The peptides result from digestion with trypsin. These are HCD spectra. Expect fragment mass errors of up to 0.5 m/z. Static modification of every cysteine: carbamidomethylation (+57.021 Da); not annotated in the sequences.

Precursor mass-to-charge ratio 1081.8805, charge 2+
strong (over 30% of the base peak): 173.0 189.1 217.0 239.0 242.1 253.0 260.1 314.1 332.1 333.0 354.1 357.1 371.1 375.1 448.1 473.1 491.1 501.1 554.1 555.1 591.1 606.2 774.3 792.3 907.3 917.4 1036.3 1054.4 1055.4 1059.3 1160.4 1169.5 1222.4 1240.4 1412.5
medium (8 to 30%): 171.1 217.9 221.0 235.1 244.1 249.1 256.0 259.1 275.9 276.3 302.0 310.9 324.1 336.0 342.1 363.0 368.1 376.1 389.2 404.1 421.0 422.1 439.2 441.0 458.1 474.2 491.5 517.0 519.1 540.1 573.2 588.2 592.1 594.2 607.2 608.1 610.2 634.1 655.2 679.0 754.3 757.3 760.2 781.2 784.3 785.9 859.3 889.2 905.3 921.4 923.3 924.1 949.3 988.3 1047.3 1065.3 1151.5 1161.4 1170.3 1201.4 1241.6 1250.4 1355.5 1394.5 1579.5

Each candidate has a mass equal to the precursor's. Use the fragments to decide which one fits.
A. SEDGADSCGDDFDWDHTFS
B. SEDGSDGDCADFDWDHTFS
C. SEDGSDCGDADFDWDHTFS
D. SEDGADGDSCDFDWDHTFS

Candidate C. Match counts for b and y ions: 12 for A, 15 for B, 17 for C and 12 for D.

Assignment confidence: near certain
Fragment ions: a2 at 189.1 | b2 at 217.0 | y2 at 253.0 | b3-18 at 314.1 | b3 at 332.1 | y3 at 354.1 | b4-18 at 371.1 | b4 at 389.2 | a5 at 448.1 | b5-18 at 458.1 | y4 at 491.1 | b6-18 at 573.2 | b6 at 591.1 | y5 at 606.2 | y6 at 792.3 | b9-18 or b16^2 at 905.3 | y7 at 907.3 | b9 at 923.3 | y8 at 1054.4 | y8 13C at 1055.4 | y9-18 at 1151.5 | y9 at 1169.5 | y10 at 1240.4 | y11 at 1355.5 | y12-18 at 1394.5 | y12 at 1412.5